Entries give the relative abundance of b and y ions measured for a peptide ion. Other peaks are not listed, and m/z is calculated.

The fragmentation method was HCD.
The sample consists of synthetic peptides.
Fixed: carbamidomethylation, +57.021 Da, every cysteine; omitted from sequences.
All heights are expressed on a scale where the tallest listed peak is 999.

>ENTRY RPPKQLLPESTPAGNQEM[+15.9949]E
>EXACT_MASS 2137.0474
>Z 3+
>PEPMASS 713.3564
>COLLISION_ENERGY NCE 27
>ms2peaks
148.060/248 [y1];
254.161/81 [b2];
295.096/999 [y2];
360.729/68 [b6(2+)];
417.271/350 [b7(2+)];
424.138/149 [y3];
465.798/31 [b8(2+)];
479.309/31 [b4];
530.319/155 [b9(2+)];
552.197/54 [y4];
573.835/88 [b10(2+)];
624.359/803 [b11(2+)];
672.885/48 [b12(2+)];
708.404/487 [b13(2+)];
720.452/74 [b6];
723.261/51 [y6];
736.915/377 [b14(2+)];
793.936/489 [b15(2+)];
833.536/433 [b7];
857.965/741 [b16(2+)];
891.351/223 [y8];
922.487/875 [b17(2+)];
992.399/41 [y9];
996.004/113 [b18(2+)];
1059.631/50 [b9];
1146.663/41 [b10];
1247.711/205 [b11];
1305.526/52 [y12]
//

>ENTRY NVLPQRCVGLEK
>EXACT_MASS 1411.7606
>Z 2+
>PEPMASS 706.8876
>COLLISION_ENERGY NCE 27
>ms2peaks
147.113/190 [y1];
214.119/701 [b2];
276.155/191 [y2];
327.203/295 [b3];
389.239/40 [y3];
434.727/8 [b7(2+)];
446.261/148 [y4];
512.771/52 [b9(2+)];
543.790/582 [y9(2+)];
545.329/27 [y5];
569.313/41 [b10(2+)];
600.332/530 [y10(2+)];
633.835/41 [b11(2+)];
649.866/49 [y11(2+)];
705.360/23 [y6];
708.415/26 [b6];
861.461/26 [y7];
868.446/27 [b7];
967.514/132 [b8];
989.520/31 [y8];
1024.536/87 [b9];
1086.572/999 [y9];
1137.620/221 [b10];
1199.656/193 [y10];
1266.662/246 [b11]
//

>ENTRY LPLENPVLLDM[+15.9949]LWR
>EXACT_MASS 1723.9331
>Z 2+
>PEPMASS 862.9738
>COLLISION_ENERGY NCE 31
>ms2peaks
175.119/91 [y1];
211.144/495 [b2];
324.228/164 [b3];
361.198/57 [y2];
453.271/326 [b4];
474.282/28 [y3];
567.314/457 [b5];
579.821/102 [y9(2+)];
621.318/151 [y4];
636.842/30 [y10(2+)];
664.366/36 [b6];
736.345/175 [y5];
757.905/10 [y12(2+)];
763.435/112 [b7];
806.432/437 [y13(2+)];
849.429/252 [y6];
876.519/73 [b8];
962.513/246 [y7];
989.603/20 [b9];
1061.581/102 [y8];
1104.630/31 [b10];
1158.634/999 [y9];
1272.677/349 [y10];
1364.749/12 [b12];
1401.719/186 [y11];
1514.804/109 [y12];
1611.856/7 [y13]
//

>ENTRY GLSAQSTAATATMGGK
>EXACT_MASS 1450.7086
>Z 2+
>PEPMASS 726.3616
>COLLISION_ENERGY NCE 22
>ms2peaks
258.145/140 [b3];
261.156/113 [y3];
329.182/140 [b4];
457.241/529 [b5];
493.244/119 [y5];
544.273/273 [b6];
564.281/122 [y6];
641.309/603 [y14(2+)];
665.329/340 [y7];
716.357/267 [b8];
736.366/691 [y8];
807.403/526 [y9];
908.451/578 [y10];
995.483/999 [y11];
1123.541/360 [y12]
//

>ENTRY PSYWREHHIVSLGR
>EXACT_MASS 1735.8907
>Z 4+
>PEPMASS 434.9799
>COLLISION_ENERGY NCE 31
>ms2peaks
175.119/136 [y1];
185.092/42 [b2];
232.140/72 [y2];
345.224/108 [y3];
365.170/99 [b8(3+)];
391.238/147 [y7(2+)];
402.865/37 [b9(3+)];
432.257/926 [y4];
459.767/33 [y8(2+)];
463.921/24 [y11(3+)];
478.722/224 [b7(2+)];
518.276/88 [y12(3+)];
531.325/999 [y5];
602.339/25 [y10(2+)];
603.794/52 [b9(2+)];
644.409/227 [y6];
695.379/69 [y11(2+)];
781.468/32 [y7];
956.437/247 [b7]
//

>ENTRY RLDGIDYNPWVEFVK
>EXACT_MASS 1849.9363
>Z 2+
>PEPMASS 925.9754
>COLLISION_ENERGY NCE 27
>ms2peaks
147.113/392 [y1];
246.181/354 [y2];
270.192/69 [b2];
385.219/683 [b3];
393.250/454 [y3];
442.241/29 [b4];
474.233/123 [b8(2+)];
522.292/466 [y4];
522.759/200 [b9(2+)];
555.325/97 [b5];
615.799/322 [b10(2+)];
621.361/165 [y5];
665.333/475 [b11(2+)];
670.352/707 [b6];
729.854/603 [b12(2+)];
803.388/173 [b13(2+)];
807.440/24 [y6];
833.415/138 [b7];
852.923/69 [b14(2+)];
904.493/300 [y7];
947.458/999 [b8];
1018.536/54 [y8];
1044.511/29 [b9];
1181.599/283 [y9];
1230.590/232 [b10];
1296.626/34 [y10];
1329.659/317 [b11];
1458.701/450 [b12];
1466.731/247 [y12];
1605.770/221 [b13];
1704.838/161 [b14]
//

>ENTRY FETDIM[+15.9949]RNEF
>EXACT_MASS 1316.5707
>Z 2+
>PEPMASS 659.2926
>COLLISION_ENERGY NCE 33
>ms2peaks
166.086/141 [y1];
277.118/999 [b2];
378.166/71 [b3];
413.200/72 [y6(2+)];
493.193/95 [b4];
512.232/39 [b8(2+)];
565.273/206 [y4];
576.753/37 [b9(2+)];
606.277/34 [b5];
712.308/347 [y5];
825.392/292 [y6];
940.419/308 [y7];
1023.456/114 [b8];
1041.467/709 [y8];
1152.499/88 [b9];
1170.510/102 [y9]
//

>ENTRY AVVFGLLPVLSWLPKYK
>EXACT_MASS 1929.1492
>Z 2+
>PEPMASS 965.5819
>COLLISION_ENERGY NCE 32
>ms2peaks
147.113/48 [y1];
171.113/201 [b2];
270.181/206 [b3];
310.176/100 [y2];
417.250/58 [b4];
438.271/31 [y3];
474.271/207 [b5];
535.324/642 [y4];
567.340/21 [y9(2+)];
587.355/215 [b6];
615.866/68 [y10(2+)];
648.408/128 [y5];
700.439/61 [b7];
834.487/74 [y6];
921.519/138 [y7];
1034.603/73 [y8];
1133.672/35 [y9];
1230.724/999 [y10];
1343.809/200 [y11];
1456.893/41 [y12];
1513.914/134 [y13];
1660.983/88 [y14]
//

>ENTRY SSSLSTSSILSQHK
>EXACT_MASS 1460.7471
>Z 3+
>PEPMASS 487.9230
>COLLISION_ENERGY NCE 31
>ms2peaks
147.113/447 [y1];
175.071/457 [b2];
262.103/55 [b3];
284.172/316 [y2];
306.677/198 [y5(2+)];
375.187/67 [b4];
412.230/70 [y3];
450.251/118 [y8(2+)];
499.262/604 [y4];
500.775/143 [y9(2+)];
544.291/504 [y10(2+)];
600.833/85 [y11(2+)];
612.346/999 [y5];
644.349/175 [y12(2+)];
658.328/106 [b13(2+)];
725.430/254 [y6];
737.331/96 [b8];
812.462/298 [y7];
899.495/368 [y8];
1000.542/165 [y9];
1087.574/303 [y10]
//

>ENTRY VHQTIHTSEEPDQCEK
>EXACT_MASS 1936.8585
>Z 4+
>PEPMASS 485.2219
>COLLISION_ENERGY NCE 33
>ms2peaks
147.113/172 [y1];
237.135/650 [b2];
276.155/114 [y2];
282.626/29 [y4(2+)];
358.696/113 [b6(2+)];
365.193/141 [b3];
388.666/645 [y6(2+)];
409.219/150 [b7(2+)];
436.186/452 [y3];
452.735/271 [b8(2+)];
466.241/63 [b4];
517.257/805 [b9(2+)];
564.245/552 [y4];
579.325/75 [b5];
581.778/999 [b10(2+)];
630.304/33 [b11(2+)];
679.272/460 [y5];
680.278/149 [y11(2+)];
687.818/58 [b12(2+)];
716.384/94 [b6];
776.324/345 [y6];
817.432/45 [b7]
//

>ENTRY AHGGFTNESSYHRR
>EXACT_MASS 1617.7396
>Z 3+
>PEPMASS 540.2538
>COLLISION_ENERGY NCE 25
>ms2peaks
175.119/10 [y1];
209.103/285 [b2];
266.125/20 [b3];
403.207/43 [y6(2+)];
575.273/7 [y9(2+)];
648.808/16 [y10(2+)];
677.318/86 [y11(2+)];
705.829/999 [y12(2+)];
722.821/10 [b13(2+)];
814.348/9 [b8]
//

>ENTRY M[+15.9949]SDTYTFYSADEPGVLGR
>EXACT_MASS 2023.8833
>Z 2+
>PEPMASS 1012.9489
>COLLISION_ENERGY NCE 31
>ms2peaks
175.119/159 [y1];
232.140/184 [y2];
235.075/228 [b2];
345.224/294 [y3];
350.102/225 [b3];
451.149/213 [b4];
598.367/986 [y6];
614.213/56 [b5];
727.410/638 [y7];
842.437/208 [y8];
913.474/368 [y9];
1000.506/999 [y10];
1163.569/909 [y11];
1310.638/669 [y12];
1411.685/692 [y13];
1574.749/175 [y14]
//

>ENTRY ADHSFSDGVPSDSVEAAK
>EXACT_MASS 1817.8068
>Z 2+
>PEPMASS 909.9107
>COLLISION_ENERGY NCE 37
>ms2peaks
147.113/410 [y1];
218.150/357 [y2];
289.187/387 [y3];
324.130/986 [b3];
411.162/521 [b4];
418.230/348 [y4];
517.298/130 [y5];
558.231/134 [b5];
604.330/260 [y6];
645.263/94 [b6];
719.357/86 [y7];
760.290/121 [b7];
806.389/123 [y8];
817.311/390 [b8];
903.442/999 [y9];
916.380/720 [b9];
1059.532/102 [y11];
1174.559/87 [y12];
1261.591/124 [y13]
//

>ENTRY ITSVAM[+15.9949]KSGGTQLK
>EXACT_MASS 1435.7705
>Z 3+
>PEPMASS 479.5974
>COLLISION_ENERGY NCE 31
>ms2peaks
147.113/497 [y1];
215.139/451 [b2];
260.197/213 [y2];
409.740/77 [y8(2+)];
483.258/126 [y9(2+)];
489.303/47 [y4];
518.776/701 [y10(2+)];
546.325/51 [y5];
568.311/346 [y11(2+)];
603.346/267 [y6];
611.827/999 [y12(2+)];
662.350/854 [y13(2+)];
690.378/805 [y7];
818.473/335 [y8];
965.508/184 [y9];
1036.546/233 [y10]
//